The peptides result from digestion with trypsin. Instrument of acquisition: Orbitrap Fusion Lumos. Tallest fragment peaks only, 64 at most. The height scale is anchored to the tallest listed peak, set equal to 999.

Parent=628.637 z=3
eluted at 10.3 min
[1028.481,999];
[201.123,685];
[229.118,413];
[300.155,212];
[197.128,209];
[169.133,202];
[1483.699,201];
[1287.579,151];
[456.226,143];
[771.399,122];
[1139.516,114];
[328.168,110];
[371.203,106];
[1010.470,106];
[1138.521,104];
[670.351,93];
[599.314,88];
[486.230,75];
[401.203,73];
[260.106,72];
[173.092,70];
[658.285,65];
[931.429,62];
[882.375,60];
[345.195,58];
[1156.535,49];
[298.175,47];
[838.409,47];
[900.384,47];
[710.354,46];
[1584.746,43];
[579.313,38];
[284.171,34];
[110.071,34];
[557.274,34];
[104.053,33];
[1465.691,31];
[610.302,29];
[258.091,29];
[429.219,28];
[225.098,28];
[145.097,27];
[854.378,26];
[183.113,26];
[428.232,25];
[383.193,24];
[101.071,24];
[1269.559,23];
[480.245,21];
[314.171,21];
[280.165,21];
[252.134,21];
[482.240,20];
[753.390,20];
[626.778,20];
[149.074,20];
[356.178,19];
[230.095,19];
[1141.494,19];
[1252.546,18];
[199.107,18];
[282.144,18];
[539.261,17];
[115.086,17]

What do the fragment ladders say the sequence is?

At charge 3+, a precursor m/z of 628.637 gives a neutral mass of 1882.889 Da.

The y ladder begins at 19.018 (water plus a proton) and is read from the C-terminus:
y2 284.171: +265.153 = a gap that may be H + K (this step gives no order)
y3 371.203: +87.032 = S
y4 486.230: +115.027 = D
y5 599.314: +113.084 = L/I
y6 670.351: +71.037 = A
y7 771.399: +101.048 = T
y8 931.429: +160.030 = C(+57.02)
y9 1028.481: +97.052 = P
y10 1156.535: +128.054 = Q
y11 1287.579: +131.044 = M
y13 1483.699: +196.120 = a gap that may be P + V (this step gives no order)
y14 1584.746: +101.047 = T
Interval from the last y ion to the full peptide (MH+): 299.15 = a gap that may be L/I + W (this step gives no order)

Take a proton (1.007) as the start and read the b series from the N-terminus:
b2 229.118: +228.111 = a gap that may be D + L/I, or E + V, or M + P (this step gives no order)
b3 300.155: +71.037 = A
b4 401.203: +101.048 = T

Partial sequence: [228.111 Da]AT[196.120 Da]MQPC(cam)TALDS[265.153 Da]. Leu and Ile weigh the same, so both are written L.

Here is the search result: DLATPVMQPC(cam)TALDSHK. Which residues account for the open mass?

Gap 228.111 -> DL (228.111)
Gap 196.120 -> PV (196.121)
Gap 265.153 -> HK (265.154)
The whole peptide comes to 1882.892 Da, against 1882.889 measured.

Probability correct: 99%
Peak identities: Q immonium at 101.071; M immonium at 104.053; H immonium at 110.071; int. AT-CO at 145.097; int. PV-CO at 169.133; int. AT at 173.092; int. PV at 197.128; int. TP at 199.107; a2 at 201.123; int. SH at 225.098; b2 at 229.118; int. PC(cam)-CO at 230.095; int. PC(cam) at 258.091; int. MQ at 260.106; int. TPV-H2O at 280.165; b3-H2O at 282.144; y2 at 284.171; int. TPV at 298.175; b3 at 300.155; int. PVM at 328.168; y3 at 371.203; b4-H2O at 383.193; b4 at 401.203; int. TPVM at 429.219; int. PVMQ at 456.226; b5-H2O at 480.245; y4 at 486.230; b6-H2O at 579.313; y5 at 599.314; int. PC(cam)TALD at 658.285; y6 at 670.351; b7-H2O at 710.354; y7-H2O at 753.390; y7 at 771.399; b8-H2O at 838.409; y8 at 931.429; y9-H2O at 1010.470; y9 at 1028.481; y10-H2O at 1138.521; y10-NH3 at 1139.516; y10 at 1156.535; y11-H2O at 1269.559; y11 at 1287.579; y13-H2O at 1465.691; y13 at 1483.699; y14 at 1584.746